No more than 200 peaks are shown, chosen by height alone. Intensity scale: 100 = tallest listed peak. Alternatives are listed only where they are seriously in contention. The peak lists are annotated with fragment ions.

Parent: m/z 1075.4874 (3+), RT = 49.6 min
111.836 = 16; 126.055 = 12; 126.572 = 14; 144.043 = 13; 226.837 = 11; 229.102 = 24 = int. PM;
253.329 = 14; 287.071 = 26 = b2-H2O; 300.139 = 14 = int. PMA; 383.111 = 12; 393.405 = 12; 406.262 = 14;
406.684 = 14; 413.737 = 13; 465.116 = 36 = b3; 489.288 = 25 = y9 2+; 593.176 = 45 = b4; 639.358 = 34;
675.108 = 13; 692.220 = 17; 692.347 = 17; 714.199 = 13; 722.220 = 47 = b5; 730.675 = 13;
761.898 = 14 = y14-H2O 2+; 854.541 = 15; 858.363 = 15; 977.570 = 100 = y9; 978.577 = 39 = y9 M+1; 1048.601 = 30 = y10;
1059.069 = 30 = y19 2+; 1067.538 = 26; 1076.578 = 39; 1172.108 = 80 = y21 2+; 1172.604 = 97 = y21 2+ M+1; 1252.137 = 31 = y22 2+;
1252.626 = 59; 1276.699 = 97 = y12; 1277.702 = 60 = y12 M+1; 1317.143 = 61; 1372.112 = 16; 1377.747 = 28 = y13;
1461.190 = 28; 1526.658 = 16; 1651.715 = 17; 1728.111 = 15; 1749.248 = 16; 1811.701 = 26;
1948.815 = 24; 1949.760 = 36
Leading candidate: [Acetyl]-M[Oxidation]DC[Carbamidomethyl]QEC[Carbamidomethyl]PEGYRVTYTPMAPGSYLISIK
Reliability: strong, 90%
Modified residues: acetylation on the N-terminus, oxidation on M1, carbamidomethylation on C3 and carbamidomethylation on C6
Calculated mass: 3223.4334 Da
Precursor error: +2.2 ppm
Intensity explained: 55%
Bond coverage: 9 of 26

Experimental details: Sampled organism(s): Homo sapiens. Protease for the digest: trypsin. Method used for fragmentation: HCD.